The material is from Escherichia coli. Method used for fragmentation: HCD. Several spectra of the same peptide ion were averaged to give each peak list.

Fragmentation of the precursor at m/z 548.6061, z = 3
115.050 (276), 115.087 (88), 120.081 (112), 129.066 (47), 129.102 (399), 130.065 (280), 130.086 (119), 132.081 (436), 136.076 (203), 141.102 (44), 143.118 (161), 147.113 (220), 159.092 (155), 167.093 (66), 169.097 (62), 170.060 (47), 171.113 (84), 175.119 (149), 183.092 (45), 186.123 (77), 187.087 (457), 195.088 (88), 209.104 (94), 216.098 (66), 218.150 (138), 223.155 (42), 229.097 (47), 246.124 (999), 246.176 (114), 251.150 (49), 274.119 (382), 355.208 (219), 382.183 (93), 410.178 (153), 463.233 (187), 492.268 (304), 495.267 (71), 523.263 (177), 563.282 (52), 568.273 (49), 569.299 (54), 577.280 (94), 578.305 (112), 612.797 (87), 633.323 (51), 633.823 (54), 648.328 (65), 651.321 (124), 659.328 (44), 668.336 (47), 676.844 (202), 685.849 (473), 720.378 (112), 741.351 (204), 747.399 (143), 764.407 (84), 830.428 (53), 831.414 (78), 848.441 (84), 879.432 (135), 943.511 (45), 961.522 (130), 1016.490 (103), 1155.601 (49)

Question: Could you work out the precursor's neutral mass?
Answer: Take the m/z, subtract 1.00728, multiply what remains by 3, and you get 1642.796 Da.

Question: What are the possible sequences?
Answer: SWSQGHLQIN(+0.98)HHAK
Certainty: high, 99%

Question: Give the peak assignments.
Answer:
| m/z | ion |
|---|---|
| 129.102 | y(1)-H2O |
| 130.086 | y(1)-NH3 |
| 147.113 | y(1) |
| 159.092 | Imm-W |
| 167.093 | internal GH-CO |
| 195.088 | internal GH |
| 209.104 | internal HA |
| 216.098 | internal SQ |
| 218.150 | y(2) |
| 223.155 | internal HL-CO |
| 246.124 | a(2) |
| 251.150 | internal HL |
| 274.119 | b(2) |
| 355.208 | y(3) |
| 410.178 | internal SQGH |
| 492.268 | y(4) |
| 578.305 | y(10)++ |
| 633.823 | y(11)-NH3++ |
| 676.844 | y(12)-H2O++ |
| 685.849 | y(12)++ |
| 720.378 | y(6) |
| 831.414 | y(7)-NH3 |
| 848.441 | y(7) |
| 961.522 | y(8) |
| 1155.601 | y(10) |